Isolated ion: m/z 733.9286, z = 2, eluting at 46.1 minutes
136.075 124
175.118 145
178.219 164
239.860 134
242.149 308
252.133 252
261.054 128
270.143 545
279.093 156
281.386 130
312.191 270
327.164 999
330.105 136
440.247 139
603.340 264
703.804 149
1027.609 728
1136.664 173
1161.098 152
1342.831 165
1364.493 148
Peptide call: [Acetyl]-NLGIPTIIVGSGVGK, very low, 35%
Fragment matches: 603.340 = y7+, 1027.609 = y11+, 270.143 = b2+, 327.164 = b3+, 440.247 = b4+, 252.133 = b2-H2O+, 242.149 = a2+, 312.191 = internal IPT

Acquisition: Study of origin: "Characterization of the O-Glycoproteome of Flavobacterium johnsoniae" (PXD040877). Sample origin: Flavobacterium johnsoniae UW101. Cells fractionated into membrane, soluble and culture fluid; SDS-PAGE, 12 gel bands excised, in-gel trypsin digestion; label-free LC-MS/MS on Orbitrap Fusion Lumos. The sample: strain: UW101; material: soluble fraction; extract: SDS-PAGE gel bands, trypsin digest. Proteins were digested with trypsin. The instrument was Orbitrap Fusion Lumos.